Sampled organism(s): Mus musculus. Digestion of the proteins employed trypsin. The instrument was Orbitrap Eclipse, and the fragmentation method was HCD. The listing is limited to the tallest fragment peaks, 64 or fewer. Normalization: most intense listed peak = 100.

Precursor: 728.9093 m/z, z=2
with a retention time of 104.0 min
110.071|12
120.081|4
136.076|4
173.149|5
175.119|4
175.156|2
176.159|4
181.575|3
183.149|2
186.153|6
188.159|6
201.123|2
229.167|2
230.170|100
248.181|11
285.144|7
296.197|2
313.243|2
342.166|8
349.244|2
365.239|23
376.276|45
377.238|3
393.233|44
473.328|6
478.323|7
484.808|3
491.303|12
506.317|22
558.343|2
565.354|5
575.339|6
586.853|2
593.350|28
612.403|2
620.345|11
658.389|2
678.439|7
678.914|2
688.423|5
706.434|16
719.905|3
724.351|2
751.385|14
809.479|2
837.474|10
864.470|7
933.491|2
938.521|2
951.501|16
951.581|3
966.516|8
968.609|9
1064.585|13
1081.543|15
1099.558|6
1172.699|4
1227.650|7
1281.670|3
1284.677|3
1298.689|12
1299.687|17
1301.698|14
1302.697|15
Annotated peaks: 376.28 y1+; 491.30 y2+; 620.35 y3+; 751.39 y4+; 864.47 y5+; 951.50 y6+; 1064.59 y7+; 393.23 b1+; 506.32 b2+; 593.35 b3+; 706.43 b4+; 837.47 b5+; 966.52 b6+; 1081.54 b7+; 933.49 y6-H2O+; 575.34 b3-H2O+; 688.42 b4-H2O+; 365.24 a1+; 478.32 a2+; 565.35 a3+; 678.44 a4+; 809.48 a5+; 938.52 a6+; 719.91 parent-H2O++; 201.12 LS internal; 136.08 Y immonium; 230.17 whole tag
Rank 1: (+229.16)-YLSLMEDK(+229.16), confident
Modified residues: a TMT 6/10/11-plex tag on the N-terminus and a TMT 6/10/11-plex tag on K8; Molecular formula: C60[13C]8H111N11[15N]2O19S; Monoisotopic mass: 1455.8049 Da; Error: -0.6 ppm; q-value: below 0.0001; Protein's organism: Mus musculus; Measured neutral mass: 1455.804 Da; Residues whose order the peaks leave open: none